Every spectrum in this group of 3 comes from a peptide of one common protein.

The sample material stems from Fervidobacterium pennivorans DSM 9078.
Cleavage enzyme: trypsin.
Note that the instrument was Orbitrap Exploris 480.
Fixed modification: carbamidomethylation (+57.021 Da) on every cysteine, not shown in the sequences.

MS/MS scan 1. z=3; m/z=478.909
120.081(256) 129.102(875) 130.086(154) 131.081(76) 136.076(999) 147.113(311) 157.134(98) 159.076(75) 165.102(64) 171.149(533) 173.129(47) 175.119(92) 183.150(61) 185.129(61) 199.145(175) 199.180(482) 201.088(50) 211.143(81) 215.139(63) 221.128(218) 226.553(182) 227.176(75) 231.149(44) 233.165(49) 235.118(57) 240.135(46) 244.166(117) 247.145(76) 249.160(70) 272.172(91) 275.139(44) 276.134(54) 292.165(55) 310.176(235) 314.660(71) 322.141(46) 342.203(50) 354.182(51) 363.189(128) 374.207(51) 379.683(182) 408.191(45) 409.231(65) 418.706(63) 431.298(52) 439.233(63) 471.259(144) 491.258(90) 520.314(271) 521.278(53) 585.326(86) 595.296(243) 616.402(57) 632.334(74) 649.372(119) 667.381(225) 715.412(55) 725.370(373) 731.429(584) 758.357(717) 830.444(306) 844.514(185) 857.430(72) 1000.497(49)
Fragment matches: 136.076 (Y immonium), 725.370 (y7), 120.081 (F immonium), 363.189 (y7^2+), 175.119 (y1), 491.258 (y5), 131.081 (a2), 159.076 (b2), 314.660 (y6^2+), 418.706 (y8-17^2+), 354.182 (y7-18^2+), 1000.497 (y9), 322.141 (b3)
Leading candidate: TGYIFQPHTSAGR (0.99)
Likely interfering peptide: KYFPIYK, 2+, precursor 479.77. Ions: 147.113 (y1), 292.165 (b2), 310.176 (y2), 439.233 (b3), 520.314 (y4), 649.372 (b5), 667.381 (y5), 830.444 (y6)

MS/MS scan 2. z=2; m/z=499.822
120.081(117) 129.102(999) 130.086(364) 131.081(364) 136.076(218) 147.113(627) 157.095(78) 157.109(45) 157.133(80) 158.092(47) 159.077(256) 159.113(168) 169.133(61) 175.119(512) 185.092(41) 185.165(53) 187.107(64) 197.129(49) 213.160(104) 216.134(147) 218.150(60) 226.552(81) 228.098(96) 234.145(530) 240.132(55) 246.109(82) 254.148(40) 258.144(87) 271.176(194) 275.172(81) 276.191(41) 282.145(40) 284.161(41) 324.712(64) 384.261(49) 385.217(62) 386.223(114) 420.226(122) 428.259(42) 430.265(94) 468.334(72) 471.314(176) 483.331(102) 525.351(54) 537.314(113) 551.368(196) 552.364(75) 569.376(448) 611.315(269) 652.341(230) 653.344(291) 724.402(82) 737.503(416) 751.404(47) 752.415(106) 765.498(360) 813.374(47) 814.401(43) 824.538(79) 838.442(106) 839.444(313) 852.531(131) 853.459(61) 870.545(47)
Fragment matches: 129.102 (y1-18), 147.113 (y1), 234.145 (y2), 569.376 (b5), 737.503 (a7), 130.086 (y1-17), 765.498 (b7), 551.368 (b5-18), 216.134 (y2-18), 852.531 (b8), 430.265 (y4), 824.538 (a8), 468.334 (b4), 324.712 (b6-18^2+), 284.161 (internal PVS)
Leading candidate: RIVVTPVSK (0.98)

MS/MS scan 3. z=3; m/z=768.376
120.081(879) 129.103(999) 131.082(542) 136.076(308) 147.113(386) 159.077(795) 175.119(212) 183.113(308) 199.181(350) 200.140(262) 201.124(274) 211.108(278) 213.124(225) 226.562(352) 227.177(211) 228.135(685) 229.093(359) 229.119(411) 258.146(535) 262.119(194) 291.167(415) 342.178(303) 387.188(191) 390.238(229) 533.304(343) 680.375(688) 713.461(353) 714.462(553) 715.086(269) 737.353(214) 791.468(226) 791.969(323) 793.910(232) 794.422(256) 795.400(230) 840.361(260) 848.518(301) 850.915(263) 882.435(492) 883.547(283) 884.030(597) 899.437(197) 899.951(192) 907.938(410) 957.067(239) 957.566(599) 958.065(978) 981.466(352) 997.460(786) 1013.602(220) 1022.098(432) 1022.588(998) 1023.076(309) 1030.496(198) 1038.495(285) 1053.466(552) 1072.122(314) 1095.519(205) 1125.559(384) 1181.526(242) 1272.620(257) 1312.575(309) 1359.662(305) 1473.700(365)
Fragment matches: 120.081 (F immonium), 997.460 (y9), 680.375 (y6), 228.135 (b2), 882.435 (y8), 907.938 (y16^2+), 1125.559 (y10), 1473.700 (y13), 981.466 (y17^2+), 533.304 (y5), 1359.662 (y12), 342.178 (b3), 1038.495 (y18^2+), 211.108 (b2-17), 850.915 (y15^2+), 200.140 (a2), 1272.620 (y11), 795.400 (y7), 737.353 (y13^2+), 175.119 (y1), 1095.519 (y19^2+)
Leading candidate: INNFNNLNSFKDSDFGTISR (0.99)

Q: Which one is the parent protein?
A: Heat-inducible transcription repressor HrcA (hrcA, H9UEI4).

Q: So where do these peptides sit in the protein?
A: TGYIFQPHTSAGR (56-68), RIVVTPVSK (140-148), INNFNNLNSFKDSDFGTISR (205-224).

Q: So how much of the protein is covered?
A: The protein has 349 residues and they cover 42 of them (12%).